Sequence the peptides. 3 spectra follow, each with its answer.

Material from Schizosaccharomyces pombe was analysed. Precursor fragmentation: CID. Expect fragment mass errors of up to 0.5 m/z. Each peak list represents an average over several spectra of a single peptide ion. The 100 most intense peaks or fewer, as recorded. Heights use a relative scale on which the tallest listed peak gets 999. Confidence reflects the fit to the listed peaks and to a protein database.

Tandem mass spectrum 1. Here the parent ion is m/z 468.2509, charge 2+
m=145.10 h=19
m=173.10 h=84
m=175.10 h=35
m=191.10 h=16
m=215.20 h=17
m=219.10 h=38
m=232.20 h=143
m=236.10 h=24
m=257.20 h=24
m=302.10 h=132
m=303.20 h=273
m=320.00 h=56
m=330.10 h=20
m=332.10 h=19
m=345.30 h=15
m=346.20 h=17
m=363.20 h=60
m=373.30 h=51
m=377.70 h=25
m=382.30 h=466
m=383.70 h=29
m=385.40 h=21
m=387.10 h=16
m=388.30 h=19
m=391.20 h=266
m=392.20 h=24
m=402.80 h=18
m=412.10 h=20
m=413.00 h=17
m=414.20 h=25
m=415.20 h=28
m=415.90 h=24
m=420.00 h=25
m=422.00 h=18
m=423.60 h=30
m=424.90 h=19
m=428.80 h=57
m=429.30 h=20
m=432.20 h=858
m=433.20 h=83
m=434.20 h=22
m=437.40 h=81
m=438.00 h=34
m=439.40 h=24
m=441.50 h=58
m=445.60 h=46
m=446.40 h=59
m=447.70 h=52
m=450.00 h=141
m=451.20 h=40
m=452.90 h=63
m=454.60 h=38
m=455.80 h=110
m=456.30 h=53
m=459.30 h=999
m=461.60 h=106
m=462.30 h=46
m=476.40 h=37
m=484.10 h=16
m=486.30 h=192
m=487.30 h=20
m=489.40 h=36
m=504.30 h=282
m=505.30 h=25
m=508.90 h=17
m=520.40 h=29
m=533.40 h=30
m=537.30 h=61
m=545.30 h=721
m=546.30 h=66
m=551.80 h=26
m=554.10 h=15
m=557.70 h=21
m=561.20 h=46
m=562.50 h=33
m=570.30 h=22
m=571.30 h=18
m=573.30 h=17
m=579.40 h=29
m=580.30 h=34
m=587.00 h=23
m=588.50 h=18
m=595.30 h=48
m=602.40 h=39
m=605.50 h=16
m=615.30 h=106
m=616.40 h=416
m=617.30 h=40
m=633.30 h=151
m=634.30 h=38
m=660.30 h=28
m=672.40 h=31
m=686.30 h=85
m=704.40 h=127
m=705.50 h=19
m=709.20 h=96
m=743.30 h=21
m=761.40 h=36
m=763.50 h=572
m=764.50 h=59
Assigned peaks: y1 = 175.10; y2 = 232.20; y3 = 303.20; y4 = 432.20; y5 = 545.30; y6 = 616.40; y7 = 763.50; y7^2 = 382.30; b2 = 173.10; b4 = 391.20; b5 = 504.30; b6 = 633.30; b7 = 704.40; b8 = 761.40; y4-H2O = 414.20; y4-NH3 = 415.20; b3-H2O = 302.10; b5-H2O = 486.30; b6-H2O = 615.30; b7-H2O = 686.30; prec-H2O^2 = 459.30; b4+i = 392.20; y4+i = 433.20; b5-H2O+i = 487.30; b5+i = 505.30; y5+i = 546.30; y6+i = 617.30; b6+i = 634.30; b7+i = 705.50; y7+i = 764.50
Candidate peptides:
* ATFALEAGR: 99%
Formula: C41H66N12O13
Intensity explained: 72%

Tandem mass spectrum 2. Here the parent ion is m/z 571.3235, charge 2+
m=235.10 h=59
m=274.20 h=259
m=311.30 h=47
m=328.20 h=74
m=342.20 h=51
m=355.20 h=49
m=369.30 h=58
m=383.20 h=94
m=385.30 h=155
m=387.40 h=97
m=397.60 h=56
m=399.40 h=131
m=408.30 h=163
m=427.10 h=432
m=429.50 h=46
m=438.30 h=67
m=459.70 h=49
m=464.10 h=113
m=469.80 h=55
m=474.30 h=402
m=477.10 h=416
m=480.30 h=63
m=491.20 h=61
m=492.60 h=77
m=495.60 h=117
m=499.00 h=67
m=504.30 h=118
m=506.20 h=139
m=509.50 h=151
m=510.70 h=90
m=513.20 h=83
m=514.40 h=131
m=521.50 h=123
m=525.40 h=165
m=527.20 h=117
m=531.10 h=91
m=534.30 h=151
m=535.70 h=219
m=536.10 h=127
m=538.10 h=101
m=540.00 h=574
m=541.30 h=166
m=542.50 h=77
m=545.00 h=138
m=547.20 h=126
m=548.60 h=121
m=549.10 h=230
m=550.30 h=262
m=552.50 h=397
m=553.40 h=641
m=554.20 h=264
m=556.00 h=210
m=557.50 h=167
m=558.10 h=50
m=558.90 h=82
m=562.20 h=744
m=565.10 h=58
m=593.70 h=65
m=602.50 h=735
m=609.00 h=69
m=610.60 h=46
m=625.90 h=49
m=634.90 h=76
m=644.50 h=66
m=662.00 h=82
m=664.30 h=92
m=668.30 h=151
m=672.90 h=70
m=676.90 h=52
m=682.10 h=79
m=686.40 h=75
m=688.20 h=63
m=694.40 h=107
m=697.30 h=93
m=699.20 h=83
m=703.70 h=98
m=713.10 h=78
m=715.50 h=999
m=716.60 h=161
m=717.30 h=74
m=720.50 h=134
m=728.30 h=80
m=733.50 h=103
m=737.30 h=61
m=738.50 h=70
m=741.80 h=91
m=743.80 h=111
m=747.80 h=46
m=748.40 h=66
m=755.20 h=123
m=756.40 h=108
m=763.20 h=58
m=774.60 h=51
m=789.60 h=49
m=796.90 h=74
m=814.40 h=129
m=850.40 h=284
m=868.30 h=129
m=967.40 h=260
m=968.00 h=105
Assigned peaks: y2 = 274.20; y3 = 387.40; y4 = 474.30; y5 = 602.50; y6 = 715.50; y7 = 814.40; b3 = 328.20; b4 = 427.10; b6 = 668.30; b7 = 755.20; b8 = 868.30; b9 = 967.40; y3-H2O = 369.30; b7-H2O = 737.30; b8-H2O = 850.40; prec-H2O^2 = 562.20; y6+i = 716.60
Candidate peptides:
* C(pyrocam)AIVIQSIVR: 99%
Intensity explained: 34%

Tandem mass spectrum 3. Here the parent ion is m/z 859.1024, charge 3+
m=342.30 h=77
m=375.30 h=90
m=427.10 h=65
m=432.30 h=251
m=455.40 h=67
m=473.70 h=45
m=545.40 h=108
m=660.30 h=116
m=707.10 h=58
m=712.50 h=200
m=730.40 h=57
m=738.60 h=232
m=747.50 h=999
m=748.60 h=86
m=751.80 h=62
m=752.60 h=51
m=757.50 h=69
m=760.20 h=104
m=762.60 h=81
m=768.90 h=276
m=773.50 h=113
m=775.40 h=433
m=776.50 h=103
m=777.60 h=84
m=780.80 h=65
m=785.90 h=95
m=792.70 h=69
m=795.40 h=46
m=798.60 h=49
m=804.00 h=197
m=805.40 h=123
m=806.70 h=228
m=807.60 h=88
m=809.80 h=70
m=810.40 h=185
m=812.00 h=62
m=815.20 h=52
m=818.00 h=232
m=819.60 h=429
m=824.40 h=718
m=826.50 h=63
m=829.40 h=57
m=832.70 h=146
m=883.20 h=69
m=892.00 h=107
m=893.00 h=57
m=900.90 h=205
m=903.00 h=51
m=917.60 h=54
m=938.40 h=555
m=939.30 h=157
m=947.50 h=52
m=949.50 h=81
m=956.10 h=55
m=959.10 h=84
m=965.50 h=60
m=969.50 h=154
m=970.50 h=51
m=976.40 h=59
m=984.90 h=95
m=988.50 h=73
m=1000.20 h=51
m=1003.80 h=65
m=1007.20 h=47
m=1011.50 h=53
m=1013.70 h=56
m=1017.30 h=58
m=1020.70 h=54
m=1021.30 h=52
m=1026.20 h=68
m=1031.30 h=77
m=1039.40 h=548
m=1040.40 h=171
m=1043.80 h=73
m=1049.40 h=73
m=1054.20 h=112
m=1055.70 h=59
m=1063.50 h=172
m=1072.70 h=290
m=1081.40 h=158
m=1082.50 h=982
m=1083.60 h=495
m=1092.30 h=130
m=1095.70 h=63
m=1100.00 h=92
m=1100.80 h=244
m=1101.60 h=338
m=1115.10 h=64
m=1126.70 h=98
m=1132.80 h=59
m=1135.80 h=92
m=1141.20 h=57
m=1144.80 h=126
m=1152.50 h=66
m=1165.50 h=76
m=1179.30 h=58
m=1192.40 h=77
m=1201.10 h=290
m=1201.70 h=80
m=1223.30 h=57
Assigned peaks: y3 = 375.30; y4 = 432.30; y5 = 545.40; y6 = 660.30; y7 = 775.40; y8 = 938.40; y9 = 1039.40; y10 = 1152.50; y13^2 = 747.50; y14^2 = 804.00; b8 = 969.50; b9 = 1082.50; b12^2 = 712.50; b13^2 = 768.90; b14^2 = 819.60; b15^2 = 900.90; b18^2 = 1072.70; b20^2 = 1144.80; b21^2 = 1201.10; b15-H2O^2 = 892.00; b16-H2O^2 = 949.50; b18-H2O^2 = 1063.50; b14-H2O^2 or y21^3 = 810.40; y19^2 or b19^2 = 1100.80; y7+i = 776.50; y8+i = 939.30; b8+i = 970.50; y9+i = 1040.40; b9+i = 1083.60
Candidate peptides:
* FVETLHELLPEDITYDDLGSLR: 99%
Formula: C116H179N27O39
Intensity explained: 55%